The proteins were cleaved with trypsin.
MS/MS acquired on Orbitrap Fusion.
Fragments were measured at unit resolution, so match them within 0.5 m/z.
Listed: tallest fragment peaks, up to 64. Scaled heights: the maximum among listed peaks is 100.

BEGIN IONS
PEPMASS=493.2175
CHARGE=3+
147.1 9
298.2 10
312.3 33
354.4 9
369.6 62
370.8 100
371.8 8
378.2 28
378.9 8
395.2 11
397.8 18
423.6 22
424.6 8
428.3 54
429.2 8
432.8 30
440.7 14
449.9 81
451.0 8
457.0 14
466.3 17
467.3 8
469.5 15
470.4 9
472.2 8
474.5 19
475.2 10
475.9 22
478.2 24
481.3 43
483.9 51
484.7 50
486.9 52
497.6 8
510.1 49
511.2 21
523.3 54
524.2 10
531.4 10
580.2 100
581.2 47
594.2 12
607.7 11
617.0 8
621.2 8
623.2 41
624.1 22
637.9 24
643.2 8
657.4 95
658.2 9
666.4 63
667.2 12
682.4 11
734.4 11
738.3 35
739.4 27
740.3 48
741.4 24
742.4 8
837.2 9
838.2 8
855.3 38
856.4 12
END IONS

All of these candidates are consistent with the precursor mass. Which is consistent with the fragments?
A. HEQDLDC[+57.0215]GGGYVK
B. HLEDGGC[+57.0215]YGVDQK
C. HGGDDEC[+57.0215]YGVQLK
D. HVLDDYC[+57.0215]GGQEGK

A; HEQDLDC[+57.0215]GGGYVK. How many b and y ions match? 19 for A, 3 for B, 5 for C and 7 for D.

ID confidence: near certain, 99%
What each peak is:
y6: 580.2
y7²⁺: 370.8
b12-H2O²⁺: 657.4
b7²⁺: 449.9
b12²⁺: 666.4
b6²⁺: 369.6
y5: 523.3
y8²⁺: 428.3
b4: 510.1
y7: 740.3
y6+i: 581.2
b5: 623.2
y8: 855.3
b6: 738.3
b5²⁺: 312.3
b8²⁺: 478.2
y7+i: 741.4
b5+i: 624.1
b4+i: 511.2
y4: 466.3
b7-H2O²⁺: 440.7
y8+i: 856.4
b11-H2O²⁺: 607.7
b3: 395.2
y5+i: 524.2
y1: 147.1
b11²⁺: 617.0